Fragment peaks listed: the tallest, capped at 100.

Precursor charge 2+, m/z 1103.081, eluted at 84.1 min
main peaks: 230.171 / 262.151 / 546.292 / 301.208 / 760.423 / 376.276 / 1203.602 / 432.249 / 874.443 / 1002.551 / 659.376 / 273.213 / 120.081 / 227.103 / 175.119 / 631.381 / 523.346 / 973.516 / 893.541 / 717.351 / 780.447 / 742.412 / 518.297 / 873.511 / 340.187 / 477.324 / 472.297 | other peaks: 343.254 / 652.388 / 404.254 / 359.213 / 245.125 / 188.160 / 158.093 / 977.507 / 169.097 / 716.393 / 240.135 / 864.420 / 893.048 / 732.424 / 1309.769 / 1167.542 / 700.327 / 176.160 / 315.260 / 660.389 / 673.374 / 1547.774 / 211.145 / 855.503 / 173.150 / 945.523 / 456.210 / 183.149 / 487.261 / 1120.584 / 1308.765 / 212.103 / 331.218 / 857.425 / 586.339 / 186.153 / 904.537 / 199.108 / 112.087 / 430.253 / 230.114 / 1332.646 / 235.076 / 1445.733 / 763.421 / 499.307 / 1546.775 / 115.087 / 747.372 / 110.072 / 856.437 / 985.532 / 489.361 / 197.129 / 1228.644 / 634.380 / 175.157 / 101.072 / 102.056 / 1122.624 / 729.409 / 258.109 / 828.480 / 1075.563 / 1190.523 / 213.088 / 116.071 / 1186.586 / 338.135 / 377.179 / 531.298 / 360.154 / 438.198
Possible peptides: {"(tmt)-AMNLTLEPEIFPAATDSR": "99%"}
Formula: C94[13C]4H158N23[15N]O31S
Calculated monoisotopic mass: 2204.1350 Da
Share of listed intensity explained: 65%
Backbone bonds with an ion: 13 of 17
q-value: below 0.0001
Taxon: Mus musculus
Neutral mass: 2204.147 Da
Stretches of unproven order: P8-E9, P12-T15
Assignments: 175.119 -> y1, 262.151 -> y2, 377.179 -> y3, 717.351 -> y7, 864.420 -> y8, 977.507 -> y9, 1203.602 -> y11, 1332.646 -> y12, 1445.733 -> y13, 1546.775 -> y14, 301.208 -> b1, 432.249 -> b2, 546.292 -> b3, 659.376 -> b4, 760.423 -> b5, 873.511 -> b6, 1002.551 -> b7, 1228.644 -> b9, 158.093 -> y1-NH3, 245.125 -> y2-NH3, 360.154 -> y3-NH3, 700.327 -> y7-NH3, 1186.586 -> y11-NH3, 742.412 -> b5-H2O, 855.503 -> b6-H2O, 985.532 -> b7-NH3, 273.213 -> a1, 404.254 -> a2, 518.297 -> a3, 631.381 -> a4, 732.424 -> a5, 169.097 -> int(PA), 199.108 -> int(EP-CO), 227.103 -> int(EP), 240.135 -> int(PAA), 340.187 -> int(LEP), 456.210 -> int(PAATD), 102.056 -> Imm-E, 112.087 -> Imm-R-NH3, 120.081 -> Imm-F, 230.171 -> cleaved tag, 1547.774 -> y14 M+1

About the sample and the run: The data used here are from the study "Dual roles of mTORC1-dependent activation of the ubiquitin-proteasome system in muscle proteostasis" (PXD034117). Taxon: Mus musculus. Digested with trypsin. Measurements were performed with Q Exactive HF as the instrument.